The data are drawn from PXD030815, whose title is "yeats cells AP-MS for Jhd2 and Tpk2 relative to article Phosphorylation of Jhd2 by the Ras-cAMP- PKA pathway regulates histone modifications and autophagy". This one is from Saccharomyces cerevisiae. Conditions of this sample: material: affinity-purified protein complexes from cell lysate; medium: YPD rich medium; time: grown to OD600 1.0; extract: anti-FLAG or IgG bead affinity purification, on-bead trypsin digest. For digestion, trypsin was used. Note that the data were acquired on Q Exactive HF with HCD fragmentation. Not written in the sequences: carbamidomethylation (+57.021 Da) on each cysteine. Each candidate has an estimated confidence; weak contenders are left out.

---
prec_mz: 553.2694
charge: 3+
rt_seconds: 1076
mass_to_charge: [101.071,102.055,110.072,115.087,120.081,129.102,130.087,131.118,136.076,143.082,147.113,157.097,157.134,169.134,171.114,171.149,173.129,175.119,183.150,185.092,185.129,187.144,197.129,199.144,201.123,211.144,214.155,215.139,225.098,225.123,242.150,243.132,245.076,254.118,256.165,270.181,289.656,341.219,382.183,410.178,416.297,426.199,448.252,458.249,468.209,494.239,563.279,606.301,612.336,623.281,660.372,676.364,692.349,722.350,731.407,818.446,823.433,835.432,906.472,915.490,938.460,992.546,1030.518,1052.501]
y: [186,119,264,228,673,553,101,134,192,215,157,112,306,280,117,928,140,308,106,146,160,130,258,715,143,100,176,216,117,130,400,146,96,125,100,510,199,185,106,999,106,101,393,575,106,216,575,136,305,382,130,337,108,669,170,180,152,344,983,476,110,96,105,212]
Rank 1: HSGQPVNDFIDTATR (99%)
Modified residues: none; Cleavages seen: 10 of 14; Protein match: Small ribosomal subunit protein uS3 (RPS3, P05750); Protein's organism: Saccharomyces cerevisiae; Residues the ladder does not order: H1-S2, G3-Q4, T12-T14
What each peak is: Q immonium 101.071; H immonium 110.072; F immonium 120.081; y(1) 175.119; b(2) 225.098; b(5)++ 254.118; a(4) 382.183; b(4) 410.178; PVND internal 426.199; y(4) 448.252; y(5) 563.279; b(6) 606.301; y(6) 676.364; y(7) 823.433; y(8) 938.460; y(9) 1052.501